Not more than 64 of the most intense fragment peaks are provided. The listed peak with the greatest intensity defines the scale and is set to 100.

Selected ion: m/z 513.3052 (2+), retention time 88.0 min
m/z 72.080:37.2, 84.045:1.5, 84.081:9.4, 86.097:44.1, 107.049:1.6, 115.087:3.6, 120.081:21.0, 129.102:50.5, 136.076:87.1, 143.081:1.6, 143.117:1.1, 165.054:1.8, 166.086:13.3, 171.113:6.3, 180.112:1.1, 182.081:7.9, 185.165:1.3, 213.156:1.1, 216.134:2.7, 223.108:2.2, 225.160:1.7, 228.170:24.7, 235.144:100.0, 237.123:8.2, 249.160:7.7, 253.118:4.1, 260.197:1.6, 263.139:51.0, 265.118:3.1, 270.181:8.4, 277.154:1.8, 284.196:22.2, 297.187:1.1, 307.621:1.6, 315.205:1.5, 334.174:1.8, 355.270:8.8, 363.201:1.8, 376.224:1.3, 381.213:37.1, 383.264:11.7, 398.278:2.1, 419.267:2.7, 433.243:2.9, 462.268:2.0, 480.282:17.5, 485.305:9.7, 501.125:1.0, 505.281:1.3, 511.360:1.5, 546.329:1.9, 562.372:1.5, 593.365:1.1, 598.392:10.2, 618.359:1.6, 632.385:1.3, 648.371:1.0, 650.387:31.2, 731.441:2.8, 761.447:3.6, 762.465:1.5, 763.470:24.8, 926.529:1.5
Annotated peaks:
72.080: V immonium
84.081: K-NH3 immonium
86.097: L/I immonium
120.081: F immonium
136.076: Y immonium
143.117: internal LG-CO
171.113: internal LG
228.170: internal KV
235.144: a2
249.160: internal YL-CO
253.118: y2
263.139: b2
277.154: internal YL
284.196: internal LGL
297.187: y5^2
334.174: y3-H2O
376.224: b3
398.278: internal GLKV
433.243: b4
462.268: y4-H2O
480.282: y4
546.329: b5
593.365: y5
650.387: y6
763.470: y7
926.529: y8
What it could be:
1. VYLGLKVFS, 95%
Modified residues: none
Precursor error: +0.1 ppm
Explained intensity: 70%
Species: Homo sapiens
Measured neutral mass: 1024.596 Da
Order taken from the database: K6-V7, F8-S9

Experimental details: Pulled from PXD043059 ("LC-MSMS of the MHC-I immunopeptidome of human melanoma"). This sample is of Homo sapiens origin. Experimental condition: extract: MHC class I immunoprecipitated peptides. Enzyme: none (no digestion step). Run on orbitrap.